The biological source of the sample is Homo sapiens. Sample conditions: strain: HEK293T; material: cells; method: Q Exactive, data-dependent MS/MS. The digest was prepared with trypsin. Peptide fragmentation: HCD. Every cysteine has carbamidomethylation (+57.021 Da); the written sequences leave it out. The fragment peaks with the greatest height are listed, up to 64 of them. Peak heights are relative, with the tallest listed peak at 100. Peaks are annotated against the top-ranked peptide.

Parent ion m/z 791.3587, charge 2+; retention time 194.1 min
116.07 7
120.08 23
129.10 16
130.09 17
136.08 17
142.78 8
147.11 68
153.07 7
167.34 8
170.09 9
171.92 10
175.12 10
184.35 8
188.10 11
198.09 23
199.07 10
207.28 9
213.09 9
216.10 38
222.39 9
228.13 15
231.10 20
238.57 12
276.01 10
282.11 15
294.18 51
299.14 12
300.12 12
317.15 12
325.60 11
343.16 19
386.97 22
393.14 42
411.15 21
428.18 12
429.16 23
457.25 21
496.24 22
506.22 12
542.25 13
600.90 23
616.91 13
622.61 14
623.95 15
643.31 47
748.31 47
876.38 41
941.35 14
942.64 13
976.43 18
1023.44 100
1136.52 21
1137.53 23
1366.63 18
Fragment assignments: {"y1 +K": 147.11, "y2 +F": 294.18, "y3 +Y": 457.25, "y5 +CM": 748.31, "y6 +Q": 876.38, "y7 +F": 1023.44, "y8 +L": 1136.52, "y10 +TE": 1366.63, "b2 +QS": 216.10, "b3 +T": 317.15, "y1-H2O": 129.10, "y1-NH3": 130.09, "b2-H2O": 198.09, "b2-NH3": 199.07, "b3-H2O": 299.14, "b3-NH3": 300.12, "b4-H2O": 428.18, "b4-NH3": 429.16, "b5-NH3": 542.25, "b8-H2O": 976.43, "a2": 188.10, "int TE-H2O": 213.09, "int TE": 231.10, "Imm-F": 120.08, "Imm-Y": 136.08, "y8 13C": 1137.53}
ID: QSTELFQCMYFK
Confidence: very strong, 99%
Mods: only the fixed ones
Explained intensity: 61%
Bond coverage: 9 of 11
Protein match: DIS3-like exonuclease 1 (DIS3L, Q8TF46)
Position in protein: 853-864